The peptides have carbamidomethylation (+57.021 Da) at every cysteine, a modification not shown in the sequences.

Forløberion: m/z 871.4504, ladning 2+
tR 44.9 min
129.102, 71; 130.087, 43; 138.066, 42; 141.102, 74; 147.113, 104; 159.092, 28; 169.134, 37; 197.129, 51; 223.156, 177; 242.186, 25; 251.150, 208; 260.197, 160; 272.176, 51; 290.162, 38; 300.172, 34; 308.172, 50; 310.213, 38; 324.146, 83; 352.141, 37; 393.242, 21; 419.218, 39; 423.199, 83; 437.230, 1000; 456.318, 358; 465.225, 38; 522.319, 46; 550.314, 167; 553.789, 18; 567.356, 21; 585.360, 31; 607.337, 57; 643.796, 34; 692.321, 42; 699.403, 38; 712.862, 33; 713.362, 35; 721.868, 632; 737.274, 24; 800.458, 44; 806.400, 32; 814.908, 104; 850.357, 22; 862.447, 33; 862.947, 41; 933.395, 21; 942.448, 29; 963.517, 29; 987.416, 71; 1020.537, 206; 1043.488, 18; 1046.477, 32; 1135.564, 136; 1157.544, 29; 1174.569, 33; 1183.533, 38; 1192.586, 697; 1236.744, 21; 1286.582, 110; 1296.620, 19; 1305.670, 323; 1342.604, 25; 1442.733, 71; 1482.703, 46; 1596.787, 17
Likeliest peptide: IWHIGN(+0.98)GYTNEPVLK, 99%
Mods: deamidation on N6 | Bonds covered: 14 of 14 | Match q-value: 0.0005 | From protein: Succinylornithine transaminase (astC, Q7N2G7) | Protein positions: 71-85 | Species: Photorhabdus laumondii | Precursor neutral mass: 1740.886 Da
Fragment annotation: y1-H2O at 129.102; y1-NH3 at 130.087; y1 at 147.113; W immonium at 159.092; internal-PV-CO at 169.134; internal-PV at 197.129; internal-HI-CO at 223.156; y2-H2O at 242.186; internal-HI at 251.150; y2 at 260.197; a2 at 272.176; b2 at 300.172; internal-HIG at 308.172; internal-PVL at 310.213; internal-WH at 324.146; b3-H2O at 419.218; internal-HIGN(+0.98) at 423.199; b3 at 437.230; y4 at 456.318; a4 at 522.319; b4 at 550.314; y5-H2O at 567.356; y5 at 585.360; b5 at 607.337; b11²⁺ at 643.796; b12²⁺ at 692.321; y6 at 699.403; y13-H2O²⁺ at 712.862; y13-NH3²⁺ at 713.362; y13²⁺ at 721.868; y7 at 800.458; y14-NH3²⁺ at 806.400; y14²⁺ at 814.908; p-H2O²⁺ at 862.447; p-H2O²⁺+i at 862.947; b8 at 942.448; y8 at 963.517; y9 at 1020.537; b9 at 1043.488; y10 at 1135.564; b10 at 1157.544; y11-H2O at 1174.569; y11 at 1192.586; b11 at 1286.582; y12 at 1305.670; y13 at 1442.733; b13 at 1482.703

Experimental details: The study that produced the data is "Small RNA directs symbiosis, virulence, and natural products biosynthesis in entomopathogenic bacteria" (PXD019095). The biological material was derived from Photorhabdus laumondii. Proteins were digested with trypsin. Which instrument? Q Exactive.